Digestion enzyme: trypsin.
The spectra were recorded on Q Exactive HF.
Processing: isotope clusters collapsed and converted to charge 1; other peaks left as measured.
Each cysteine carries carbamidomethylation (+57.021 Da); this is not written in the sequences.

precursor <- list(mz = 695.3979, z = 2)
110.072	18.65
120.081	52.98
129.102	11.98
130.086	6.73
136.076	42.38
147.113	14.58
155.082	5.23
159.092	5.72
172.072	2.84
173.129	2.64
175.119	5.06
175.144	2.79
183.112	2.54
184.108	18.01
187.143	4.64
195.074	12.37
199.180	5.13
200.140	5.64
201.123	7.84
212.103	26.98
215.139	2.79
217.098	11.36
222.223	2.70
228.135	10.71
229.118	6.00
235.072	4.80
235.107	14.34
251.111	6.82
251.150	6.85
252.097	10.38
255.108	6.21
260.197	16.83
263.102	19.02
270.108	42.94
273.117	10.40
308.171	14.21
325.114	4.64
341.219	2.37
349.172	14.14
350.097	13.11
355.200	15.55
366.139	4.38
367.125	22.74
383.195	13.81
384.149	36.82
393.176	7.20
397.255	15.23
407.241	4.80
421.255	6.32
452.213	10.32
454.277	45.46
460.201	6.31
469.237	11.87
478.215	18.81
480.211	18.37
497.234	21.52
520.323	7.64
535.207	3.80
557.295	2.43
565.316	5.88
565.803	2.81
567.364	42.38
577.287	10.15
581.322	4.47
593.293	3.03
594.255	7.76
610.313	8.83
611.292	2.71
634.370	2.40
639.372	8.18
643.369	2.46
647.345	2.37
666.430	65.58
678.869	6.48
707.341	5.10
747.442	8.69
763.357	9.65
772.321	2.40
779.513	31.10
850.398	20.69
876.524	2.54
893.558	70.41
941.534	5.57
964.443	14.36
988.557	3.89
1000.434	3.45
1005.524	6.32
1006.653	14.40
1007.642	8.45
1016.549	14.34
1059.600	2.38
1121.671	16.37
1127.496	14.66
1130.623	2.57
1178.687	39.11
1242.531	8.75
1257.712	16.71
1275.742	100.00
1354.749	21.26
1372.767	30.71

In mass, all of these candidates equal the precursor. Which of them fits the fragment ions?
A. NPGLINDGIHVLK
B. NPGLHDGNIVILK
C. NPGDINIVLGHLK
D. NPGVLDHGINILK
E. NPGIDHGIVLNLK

Pick C, NPGDINIVLGHLK. Count of matched b and y ions: 8 for A, 7 for B, 16 for C, 7 for D and 10 for E.

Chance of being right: 99%
Explained peaks:
  110.072 Imm-H
  129.102 y1-H2O
  130.086 y1-NH3
  147.113 y1
  155.082 internal-PG
  184.108 a2
  195.074 b2-NH3
  200.140 internal-IN-CO
  201.123 internal-DI-CO
  212.103 b2
  228.135 internal-IN
  229.118 internal-DI
  251.111 b3-H2O
  251.150 internal-HL
  252.097 b3-NH3
  260.197 y2
  270.108 internal-PGD
  308.171 internal-LGH
  341.219 internal-INI
  366.139 b4-H2O
  367.125 b4-NH3
  383.195 internal-PGDI
  384.149 b4
  397.255 y3
  407.241 internal-VLGH
  421.255 internal-LGHL
  454.277 y4
  469.237 a5
  480.211 b5-NH3
  497.234 b5
  557.295 b11-NH3²⁺
  565.803 b11²⁺
  567.364 y5
  594.255 b6-NH3
  666.430 y6
  707.341 b7-NH3
  779.513 y7
  876.524 y8-NH3
  893.558 y8
  1006.653 y9
  1121.671 y10
  1178.687 y11
  1275.742 y12